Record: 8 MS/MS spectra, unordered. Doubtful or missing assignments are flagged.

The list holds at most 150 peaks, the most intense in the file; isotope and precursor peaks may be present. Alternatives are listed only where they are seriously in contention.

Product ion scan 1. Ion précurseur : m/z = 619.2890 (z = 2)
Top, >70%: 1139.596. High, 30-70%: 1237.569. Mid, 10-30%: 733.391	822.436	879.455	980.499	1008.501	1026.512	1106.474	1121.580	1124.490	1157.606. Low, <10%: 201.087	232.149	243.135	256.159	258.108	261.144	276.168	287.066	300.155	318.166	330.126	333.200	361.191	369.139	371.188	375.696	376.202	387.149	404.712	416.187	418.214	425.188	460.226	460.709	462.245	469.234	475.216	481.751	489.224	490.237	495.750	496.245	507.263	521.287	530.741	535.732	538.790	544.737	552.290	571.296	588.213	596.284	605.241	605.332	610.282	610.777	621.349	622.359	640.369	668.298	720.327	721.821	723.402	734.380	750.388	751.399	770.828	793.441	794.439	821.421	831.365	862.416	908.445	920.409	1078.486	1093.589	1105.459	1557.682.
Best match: R[+6.0201]S[+79.9663]EEK[+4.0251]EAGEI [confident, 99%]
Chemical formula: C40[13C]6H75[2H]4N14O23P | Mass error: +0.2 ppm | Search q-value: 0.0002
Ion assignments:
mz,ion
261.144,y2
318.166,y3
908.445,y8
330.126,b2
588.213,b4
720.327,b5
425.188,b6^2+
920.409,b7
460.709,b7^2+
489.224,b8^2+
1106.474,b9
243.135,y2-18
300.155,y3-18
371.188,y4-18
232.149,b2-98
361.191,b3-98
490.237,b4-98
622.359,b5-98
751.399,b6-98
831.365,b6-18
376.202,b6-98^2+
416.187,b6-18^2+
822.436,b7-98
879.455,b8-98
1008.501,b9-98
544.737,b9-18^2+
1078.486,a9
610.282,p-18^2+
610.777,p-17^2+
1237.569,p
258.108,internal EAG
387.149,internal EAGE

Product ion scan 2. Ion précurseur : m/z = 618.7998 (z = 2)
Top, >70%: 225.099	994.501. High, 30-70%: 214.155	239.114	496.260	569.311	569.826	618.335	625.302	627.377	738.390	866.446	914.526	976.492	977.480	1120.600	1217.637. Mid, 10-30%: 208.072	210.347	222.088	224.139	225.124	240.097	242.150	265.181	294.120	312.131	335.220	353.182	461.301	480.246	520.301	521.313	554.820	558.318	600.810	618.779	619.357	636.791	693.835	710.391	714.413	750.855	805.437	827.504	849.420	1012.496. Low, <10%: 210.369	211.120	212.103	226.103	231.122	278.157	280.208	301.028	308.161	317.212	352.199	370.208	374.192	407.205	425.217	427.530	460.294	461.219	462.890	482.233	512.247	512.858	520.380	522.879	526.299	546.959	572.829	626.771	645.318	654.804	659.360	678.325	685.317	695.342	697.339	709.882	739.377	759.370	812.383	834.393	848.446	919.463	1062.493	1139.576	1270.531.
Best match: SHSLSPS[+79.9663]PVNK[+4.0251] [probable, 95%] or SHSLS[+79.9663]PSPVNK[+4.0251] [unlikely, 5%]
The fragments leave the site open.
Chemical formula: C49H78[2H]4N15O20P | Mass error: +0.1 ppm | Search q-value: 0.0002
Ion assignments, assuming the first:
mz,ion
265.181,y2
461.301,y4
812.383,y7
1012.496,y9
225.099,b2
312.131,b3
425.217,b4
512.247,b5
627.377,y6-98
714.413,y7-98
827.504,y8-98
914.526,y9-98
994.501,y9-18
526.299,y10-98^2+
294.120,b3-18
407.205,b4-18
678.325,b7-98
226.103,b2 isotope

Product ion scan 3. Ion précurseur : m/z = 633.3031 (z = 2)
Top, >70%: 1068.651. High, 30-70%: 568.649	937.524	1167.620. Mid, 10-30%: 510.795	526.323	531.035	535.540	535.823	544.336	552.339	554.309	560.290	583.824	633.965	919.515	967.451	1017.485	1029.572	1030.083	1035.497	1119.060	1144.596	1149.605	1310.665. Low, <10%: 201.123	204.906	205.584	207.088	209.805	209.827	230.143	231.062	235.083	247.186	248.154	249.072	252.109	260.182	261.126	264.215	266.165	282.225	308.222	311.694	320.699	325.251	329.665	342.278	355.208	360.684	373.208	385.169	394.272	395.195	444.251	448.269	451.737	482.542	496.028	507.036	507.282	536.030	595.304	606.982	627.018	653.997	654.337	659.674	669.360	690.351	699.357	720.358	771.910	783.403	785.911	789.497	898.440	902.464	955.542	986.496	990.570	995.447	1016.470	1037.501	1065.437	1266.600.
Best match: R[+6.0201]R[+6.0201]S[+79.9663]LDS[+79.9663]IDK[+4.0251] [likely, 75%] or R[+6.0201]R[+6.0201]S[+79.9663]LDS[+79.9663]LDK[+4.0251] [unlikely, 15%]
Mass alone cannot separate the I and L versions.
Ion assignments, assuming the first:
mz,ion
266.165,y2
325.251,b2
720.358,b5
360.684,b5^2+
248.154,y2-18
448.269,y4-98
308.222,b2-17
394.272,b3-98
311.694,b5-98^2+
395.195,b6-98^2+
902.464,b7-98
451.737,b7-98^2+
1017.485,b8-98

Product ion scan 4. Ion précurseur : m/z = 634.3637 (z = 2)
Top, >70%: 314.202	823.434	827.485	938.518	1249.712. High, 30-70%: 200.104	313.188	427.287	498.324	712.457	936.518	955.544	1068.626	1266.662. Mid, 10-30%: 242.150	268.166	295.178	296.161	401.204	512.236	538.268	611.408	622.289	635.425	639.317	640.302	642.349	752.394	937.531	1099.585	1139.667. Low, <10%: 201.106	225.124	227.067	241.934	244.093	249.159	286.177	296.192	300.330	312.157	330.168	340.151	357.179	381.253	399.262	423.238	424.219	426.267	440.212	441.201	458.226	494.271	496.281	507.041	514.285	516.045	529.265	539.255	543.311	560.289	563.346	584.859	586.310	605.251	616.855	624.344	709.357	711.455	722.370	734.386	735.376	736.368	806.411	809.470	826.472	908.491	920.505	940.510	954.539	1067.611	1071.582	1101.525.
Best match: QALQDTLALYK[+4.0251] [confident, 99%]
Chemical formula: C57H90[2H]4N14O18 | Mass error: +0.5 ppm | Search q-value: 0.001
Ion assignments:
mz,ion
314.202,y2
427.287,y3
498.324,y4
611.408,y5
712.457,y6
827.485,y7
955.544,y8
1068.626,y9
1139.667,y10
200.104,b2
313.188,b3
296.192,y2-18
809.470,y7-18
938.518,y8-17
295.178,b3-18
296.161,b3-17
423.238,b4-18
424.219,b4-17
538.268,b5-18
639.317,b6-18
640.302,b6-17
752.394,b7-18
823.434,b8-18
936.518,b9-18
1099.585,b10-18
242.150,internal LQ
244.093,internal QD
268.166,internal TLA-18
286.177,internal TLA
312.157,internal DTL-18
330.168,internal DTL
357.179,internal LQD
399.262,internal TLAL
401.204,internal DTLA
458.226,internal LQDT
201.106,b2 isotope

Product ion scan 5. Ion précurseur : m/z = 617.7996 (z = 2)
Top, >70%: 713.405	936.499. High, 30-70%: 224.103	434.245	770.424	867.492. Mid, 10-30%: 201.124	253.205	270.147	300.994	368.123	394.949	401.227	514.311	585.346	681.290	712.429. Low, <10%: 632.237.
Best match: SLS[+79.9663]PGGAALGYR[+6.0201] [confident, 98%]
Chemical formula: C44[13C]6H82N15O19P | Mass error: -0.3 ppm | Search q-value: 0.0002
Ion assignments:
mz,ion
401.227,y3
514.311,y4
585.346,y5
713.405,y7
770.424,y8
867.492,y9
434.245,y9^2+
201.124,b2
368.123,b3
936.499,y10-98
270.147,b3-98
632.237,b7-18

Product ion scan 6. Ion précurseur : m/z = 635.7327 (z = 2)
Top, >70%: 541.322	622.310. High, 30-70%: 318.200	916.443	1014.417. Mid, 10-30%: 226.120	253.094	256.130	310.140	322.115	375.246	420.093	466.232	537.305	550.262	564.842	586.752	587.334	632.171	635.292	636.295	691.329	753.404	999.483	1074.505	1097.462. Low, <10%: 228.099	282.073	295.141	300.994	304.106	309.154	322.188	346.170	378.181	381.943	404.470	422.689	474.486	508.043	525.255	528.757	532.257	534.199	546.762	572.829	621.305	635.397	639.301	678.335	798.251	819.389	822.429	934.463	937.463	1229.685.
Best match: HDS[+79.9663]PDPS[+79.9663]PPR[+6.0201] [likely, 65%]
Ion assignments:
mz,ion
375.246,y3
639.301,y5
253.094,b2
420.093,b3
632.171,b5
541.322,y5-98
753.404,y7-98
322.115,b3-98
534.199,b5-98
798.251,b7-98
586.752,p-98^2+
310.140,internal PDP

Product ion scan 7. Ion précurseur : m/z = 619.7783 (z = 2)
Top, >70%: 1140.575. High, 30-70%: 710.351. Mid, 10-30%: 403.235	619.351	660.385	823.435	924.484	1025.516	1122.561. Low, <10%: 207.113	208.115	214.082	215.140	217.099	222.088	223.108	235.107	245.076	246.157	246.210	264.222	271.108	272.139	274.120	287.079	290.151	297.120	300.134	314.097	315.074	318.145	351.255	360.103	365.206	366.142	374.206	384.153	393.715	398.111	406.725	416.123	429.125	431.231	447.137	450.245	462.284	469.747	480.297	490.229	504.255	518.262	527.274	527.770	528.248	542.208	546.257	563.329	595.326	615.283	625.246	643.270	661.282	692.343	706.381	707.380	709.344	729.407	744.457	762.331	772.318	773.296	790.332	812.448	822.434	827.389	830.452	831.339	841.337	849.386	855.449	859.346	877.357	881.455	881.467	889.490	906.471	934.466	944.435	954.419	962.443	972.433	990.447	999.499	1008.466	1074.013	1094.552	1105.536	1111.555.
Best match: S[+79.9663]FTLDDESLK[+4.0251] [confident, 99%]
Chemical formula: C50H76[2H]4N11O23P | Mass error: +0.3 ppm | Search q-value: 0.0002
Ion assignments:
mz,ion
264.222,y2
351.255,y3
480.297,y4
595.326,y5
710.351,y6
823.435,y7
924.484,y8
315.074,b2
416.123,b3
246.210,y2-18
462.284,y4-18
692.343,y6-18
906.471,y8-18
527.274,y9-18^2+
217.099,b2-98
318.145,b3-98
398.111,b3-18
431.231,b4-98
546.257,b5-98
661.282,b6-98
790.332,b7-98
877.357,b8-98
990.447,b9-98
287.079,a2
360.103,internal DDE
447.137,internal DDES

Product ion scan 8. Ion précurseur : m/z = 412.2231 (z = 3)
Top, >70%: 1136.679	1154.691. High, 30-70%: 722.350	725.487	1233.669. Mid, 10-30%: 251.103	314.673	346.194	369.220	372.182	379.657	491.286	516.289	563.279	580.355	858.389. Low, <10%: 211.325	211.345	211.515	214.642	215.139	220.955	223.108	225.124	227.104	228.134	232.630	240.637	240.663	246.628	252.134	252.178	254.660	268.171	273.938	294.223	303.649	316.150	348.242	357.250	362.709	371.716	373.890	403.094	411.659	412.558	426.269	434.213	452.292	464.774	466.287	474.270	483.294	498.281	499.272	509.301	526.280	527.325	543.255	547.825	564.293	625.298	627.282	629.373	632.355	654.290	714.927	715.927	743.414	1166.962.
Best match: R[+6.0201]R[+6.0201]S[+79.9663]NLFTSR[+6.0201] [likely, 65%] or R[+6.0201]R[+6.0201]S[+79.9663]NIFTSR[+6.0201] [unlikely, 15%]
Mass alone cannot separate the I and L versions.
Ion assignments, assuming the first:
mz,ion
268.171,y2
369.220,y3
516.289,y4
629.373,y5
743.414,y6
246.628,b3^2+
303.649,b4^2+
498.281,y4-18
254.660,b4-98^2+

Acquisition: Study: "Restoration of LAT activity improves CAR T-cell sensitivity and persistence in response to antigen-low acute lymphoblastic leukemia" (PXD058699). This sample is of Homo sapiens origin. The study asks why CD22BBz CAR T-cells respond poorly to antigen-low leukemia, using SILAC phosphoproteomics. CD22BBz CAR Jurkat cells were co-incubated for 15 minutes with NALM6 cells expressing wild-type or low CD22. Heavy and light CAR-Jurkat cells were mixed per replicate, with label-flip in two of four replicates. The digestion used trypsin. The mass spectrometer was Q Exactive HF-X. Where isotope peaks gave a fragment's charge, it was converted to its singly charged m/z.